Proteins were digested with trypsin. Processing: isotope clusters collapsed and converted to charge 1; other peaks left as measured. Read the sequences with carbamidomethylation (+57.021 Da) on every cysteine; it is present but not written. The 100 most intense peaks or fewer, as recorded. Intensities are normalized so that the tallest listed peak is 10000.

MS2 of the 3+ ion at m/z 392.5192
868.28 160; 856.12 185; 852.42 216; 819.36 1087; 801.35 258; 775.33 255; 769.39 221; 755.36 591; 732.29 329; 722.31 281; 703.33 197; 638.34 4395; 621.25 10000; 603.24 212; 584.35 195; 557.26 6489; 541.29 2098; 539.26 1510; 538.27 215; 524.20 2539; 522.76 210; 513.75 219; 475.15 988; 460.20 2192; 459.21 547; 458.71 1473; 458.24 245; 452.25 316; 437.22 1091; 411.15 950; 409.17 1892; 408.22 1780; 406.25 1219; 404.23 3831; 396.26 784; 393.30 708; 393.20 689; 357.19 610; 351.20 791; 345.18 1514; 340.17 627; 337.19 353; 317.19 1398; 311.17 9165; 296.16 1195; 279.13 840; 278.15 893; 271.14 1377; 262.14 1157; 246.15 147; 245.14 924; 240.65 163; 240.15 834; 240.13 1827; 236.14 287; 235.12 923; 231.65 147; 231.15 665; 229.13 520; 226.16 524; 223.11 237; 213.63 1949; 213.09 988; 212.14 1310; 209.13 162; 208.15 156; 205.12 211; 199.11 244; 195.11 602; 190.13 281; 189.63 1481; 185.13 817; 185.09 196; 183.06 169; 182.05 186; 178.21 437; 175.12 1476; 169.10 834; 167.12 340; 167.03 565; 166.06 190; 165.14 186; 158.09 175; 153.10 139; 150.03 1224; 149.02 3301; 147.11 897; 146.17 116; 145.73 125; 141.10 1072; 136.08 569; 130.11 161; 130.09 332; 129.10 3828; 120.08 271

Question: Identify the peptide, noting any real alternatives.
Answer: MKPPTPDM(ox)DK
Certainty: 99%

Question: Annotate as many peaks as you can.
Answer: y1-H2O at 129.10 | y1-NH3 at 130.09 | y1-H2O isotope at 130.11 | y1 at 147.11 | y2 at 262.14 | b5++ at 278.15 | int. PPT at 296.16 | b3-NH3 at 340.17 | y3-CH4SO at 345.18 | b3 at 357.19 | y3 at 409.17 | b4-NH3 at 437.22 | y8++ at 458.71 | y4-CH4SO at 460.20 | int. PDM(ox)D at 475.15 | y9-H2O++ at 513.75 | y9++ at 522.76 | y4 at 524.20 | b5-NH3 at 538.27 | y5-CH4SO at 557.26 | y5-H2O at 603.24 | y5 at 621.25 | y6 at 722.31 | y7-CH4SO at 755.36 | y7-H2O at 801.35 | y7 at 819.36

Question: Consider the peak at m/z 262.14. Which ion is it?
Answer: m/z: 262.14 | Ion: y2 | Description: the last 2 residues (DK), charge 1+

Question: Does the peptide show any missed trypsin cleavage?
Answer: No.